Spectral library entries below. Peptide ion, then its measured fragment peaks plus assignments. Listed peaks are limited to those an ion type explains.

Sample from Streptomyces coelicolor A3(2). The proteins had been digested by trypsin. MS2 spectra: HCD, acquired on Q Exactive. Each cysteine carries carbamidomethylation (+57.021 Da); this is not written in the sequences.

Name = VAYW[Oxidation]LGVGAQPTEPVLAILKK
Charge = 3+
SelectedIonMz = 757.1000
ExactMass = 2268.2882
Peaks
101.071 [2307] <immonium Q> | 129.101 [4224] <y1-H2O+> | 130.085 [538] <y1-NH3+> | 136.075 [10000] <immonium Y> | 143.117 [1764] <a2+> | 147.111 [796] <y1+> | 171.111 [2566] <b2+> | 214.118 [978] <internal GVG> | 228.133 [609] <internal VGA> | 257.123 [875] <internal GAQ> |
275.205 [936] <y2+> | 285.152 [998] <internal GVGA> | 298.210 [560] <internal LAI> | 310.137 [1578] <internal PTE-H2O> | 310.210 [1406] <internal PVL> | 316.161 [898] <b3-H2O+> | 328.147 [920] <internal PTE> | 334.173 [654] <b3+> | 381.247 [2246] <internal PVLA> | 388.288 [844] <y3+> |
437.179 [737] <internal AYW[Oxidation]> | 494.329 [1935] <internal PVLAI> | 501.371 [591] <y4+> | 536.246 [664] <b4+> | 572.409 [674] <y5+> | 604.880 [1141] <y11++> | 607.415 [634] <internal PVLAIL> | 637.350 [525] <internal PTEPVL> | 685.491 [1034] <y6+> | 881.613 [3850] <y8+> |
1010.649 [728] <y9+> | 1111.695 [561] <y10+> | 1208.751 [3557] <y11+>
Conf.: 90%